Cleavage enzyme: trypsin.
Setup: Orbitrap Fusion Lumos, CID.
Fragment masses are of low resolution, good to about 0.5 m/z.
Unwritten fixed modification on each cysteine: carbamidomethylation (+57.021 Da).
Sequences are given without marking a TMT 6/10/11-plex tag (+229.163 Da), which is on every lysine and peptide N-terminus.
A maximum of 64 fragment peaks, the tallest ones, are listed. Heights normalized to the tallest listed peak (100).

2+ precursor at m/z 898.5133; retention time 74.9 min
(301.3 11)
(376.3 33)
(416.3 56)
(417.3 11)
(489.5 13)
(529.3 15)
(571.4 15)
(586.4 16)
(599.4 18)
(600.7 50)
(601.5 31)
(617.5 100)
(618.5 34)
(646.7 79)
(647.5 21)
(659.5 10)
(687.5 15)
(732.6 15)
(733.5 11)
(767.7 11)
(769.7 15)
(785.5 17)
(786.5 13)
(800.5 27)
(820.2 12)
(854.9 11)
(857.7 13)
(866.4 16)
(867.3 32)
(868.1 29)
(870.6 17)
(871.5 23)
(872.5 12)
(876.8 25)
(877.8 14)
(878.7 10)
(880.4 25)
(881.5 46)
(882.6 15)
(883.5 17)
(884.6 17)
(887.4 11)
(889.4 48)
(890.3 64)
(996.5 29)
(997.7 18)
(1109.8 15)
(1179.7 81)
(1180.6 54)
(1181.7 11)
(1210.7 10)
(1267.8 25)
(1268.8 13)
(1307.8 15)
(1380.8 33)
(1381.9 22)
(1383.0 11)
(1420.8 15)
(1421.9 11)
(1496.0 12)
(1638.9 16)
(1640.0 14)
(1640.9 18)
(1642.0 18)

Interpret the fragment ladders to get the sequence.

Precursor: m/z 898.5133; charge: 2+; neutral mass: 1795.012 Da.

y-ion series, C-terminus onward, starting at 19.018 (water plus a proton):
y1 376.3: +357.3 = K(+229.16)
y2 489.5: +113.2 = L/I
y3 617.5: +128.0 = Q
y4 732.6: +115.1 = D
y6 996.5: +263.9 = a gap consistent with T + Y
y7 1109.8: +113.3 = L/I
y8 1210.7: +100.9 = T
y9 1267.8: +57.1 = G
y10 1380.8: +113.0 = L/I
y11 1496.0: +115.2 = D
Difference between MH+ and the last y ion: 300.0 = A with the terminal +229.16

The b ladder begins at 1.007 (a proton) and is read from the N-terminus:
b1 301.3: +300.3 = A with the terminal +229.16
b2 416.3: +115.0 = D
b3 529.3: +113.0 = L/I
b4 586.4: +57.1 = G
b5 687.5: +101.1 = T
b6 800.5: +113.0 = L/I
b ion 1179.7: +379.2 = a gap of unknown composition
b ion 1307.8: +128.1 = Q
b ion 1420.8: +113.0 = L/I
What remains between the final b ion and the whole peptide (MH+, less water)? 357.2 = K(+229.16)

Combined: ADLGTL[263.9]DQLK. These steps give only the mass of each gap. L = Leu or Ile.

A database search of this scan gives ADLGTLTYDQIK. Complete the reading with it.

263.9 = TY (calculated 264.111)
The whole peptide comes to 1795.013 Da, against 1795.012 measured.

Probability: 99%
Fragment matches: y3 (617.5); b9 (1179.7); b2 (416.3); b9 isotope (1180.6); parent-H2O++ (889.4); y3 isotope (618.5); y1 (376.3); y10 (1380.8); y6 (996.5); b6 (800.5); y9 (1267.8); y10 isotope (1381.9); y6 isotope (997.7); y3-H2O (599.4); b7-H2O (883.5); b4 (586.4); b3 (529.3); b5 (687.5); b10 (1307.8); b11 (1420.8); y4 (732.6); y7 (1109.8); y9 isotope (1268.8); y2 (489.5); y11 (1496.0); b2 isotope (417.3); b11 isotope (1421.9); b1 (301.3); y8 (1210.7); a5 (659.5)